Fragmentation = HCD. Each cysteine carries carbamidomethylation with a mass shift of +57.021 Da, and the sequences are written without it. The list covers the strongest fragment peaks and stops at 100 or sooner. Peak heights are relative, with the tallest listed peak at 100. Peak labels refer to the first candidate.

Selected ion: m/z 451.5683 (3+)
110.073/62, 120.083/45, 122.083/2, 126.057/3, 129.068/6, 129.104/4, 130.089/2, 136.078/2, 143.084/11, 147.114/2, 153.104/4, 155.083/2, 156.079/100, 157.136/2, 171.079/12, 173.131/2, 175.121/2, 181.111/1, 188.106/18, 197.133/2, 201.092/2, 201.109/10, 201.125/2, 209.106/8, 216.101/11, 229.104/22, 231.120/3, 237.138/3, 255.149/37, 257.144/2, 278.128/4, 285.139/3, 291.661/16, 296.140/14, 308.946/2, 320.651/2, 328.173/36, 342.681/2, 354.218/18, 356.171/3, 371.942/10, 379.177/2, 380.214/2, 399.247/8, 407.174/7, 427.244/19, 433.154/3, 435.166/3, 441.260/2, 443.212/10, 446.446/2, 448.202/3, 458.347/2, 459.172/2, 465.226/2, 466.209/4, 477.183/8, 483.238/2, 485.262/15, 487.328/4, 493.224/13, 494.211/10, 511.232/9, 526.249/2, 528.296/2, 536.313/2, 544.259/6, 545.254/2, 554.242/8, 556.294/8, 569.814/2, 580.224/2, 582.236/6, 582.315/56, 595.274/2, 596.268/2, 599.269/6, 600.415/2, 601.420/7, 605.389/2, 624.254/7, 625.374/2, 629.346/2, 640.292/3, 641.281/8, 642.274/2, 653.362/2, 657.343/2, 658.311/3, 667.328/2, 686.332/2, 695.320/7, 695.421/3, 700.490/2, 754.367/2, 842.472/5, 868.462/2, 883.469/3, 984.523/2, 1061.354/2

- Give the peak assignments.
  y1+ +H (156.08); y2+ +V (255.15); y3+ +V (354.22); y4+ +M (485.26); y5+ +P (582.32); y5++ (291.66); y7+ +FL (842.47); b2+ +NT (216.10); b5+ +SAH (511.23); y2-H2O+ (237.14); b5-H2O+ (493.22); b5-NH3+ (494.21); b6-H2O+ (640.29); b6-NH3+ (641.28); b6-H2O++ (320.65); b7-NH3+ (754.37); a2+ (188.11); a5+ (483.24); AH-CO internal (181.11); PM-CO internal (201.11); AH internal (209.11); PM internal (229.10); MV internal (231.12); HF-CO internal (257.14); SAH-H2O internal (278.13); HF internal (285.14); SAH internal (296.14); PMV internal (328.17); PMVV internal (427.24); LPMV internal (441.26); SAHF internal (443.21); H immonium (110.07); F immonium (120.08)

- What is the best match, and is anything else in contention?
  {"NTSAHFLPMVVH": "99%"}